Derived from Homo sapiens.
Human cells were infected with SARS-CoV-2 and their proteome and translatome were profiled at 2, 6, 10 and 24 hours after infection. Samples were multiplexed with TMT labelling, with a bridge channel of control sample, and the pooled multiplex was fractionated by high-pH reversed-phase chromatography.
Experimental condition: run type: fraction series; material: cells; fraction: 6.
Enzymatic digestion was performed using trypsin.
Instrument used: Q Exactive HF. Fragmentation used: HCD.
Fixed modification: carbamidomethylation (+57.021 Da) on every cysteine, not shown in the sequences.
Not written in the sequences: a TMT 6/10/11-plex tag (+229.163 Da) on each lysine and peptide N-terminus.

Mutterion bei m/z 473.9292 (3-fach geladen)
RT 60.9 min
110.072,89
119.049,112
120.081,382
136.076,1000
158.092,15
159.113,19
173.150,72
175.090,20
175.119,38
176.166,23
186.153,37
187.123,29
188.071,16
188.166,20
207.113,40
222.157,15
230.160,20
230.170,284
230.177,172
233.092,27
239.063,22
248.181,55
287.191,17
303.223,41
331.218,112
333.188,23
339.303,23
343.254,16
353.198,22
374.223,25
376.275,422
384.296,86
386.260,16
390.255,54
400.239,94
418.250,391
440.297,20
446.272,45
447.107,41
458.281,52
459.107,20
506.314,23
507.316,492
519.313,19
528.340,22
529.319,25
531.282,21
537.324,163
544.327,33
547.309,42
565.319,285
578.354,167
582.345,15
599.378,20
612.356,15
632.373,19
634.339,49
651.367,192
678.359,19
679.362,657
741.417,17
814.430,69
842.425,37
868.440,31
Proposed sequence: TSFNYAMK - high
Theoretical neutral mass: 1418.7634 Da; Precursor error: +1.7 ppm; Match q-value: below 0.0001; Taxon: Homo sapiens; Observed mass: 1418.766 Da; Residues the ladder does not order: none
Ions assigned: 136.076 -> immonium Y | 679.362 -> b4 | 507.316 -> y2 | 376.275 -> y1 | 418.250 -> b2 | 120.081 -> immonium F | 565.319 -> b3 | 230.170 -> whole tag | 651.367 -> a4 | 578.354 -> y3 | 537.324 -> a3 | 331.218 -> b1 | 400.239 -> b2-H2O | 814.430 -> a5 | 390.255 -> a2 | 547.309 -> b3-H2O | 303.223 -> a1 | 842.425 -> b5 | 741.417 -> y4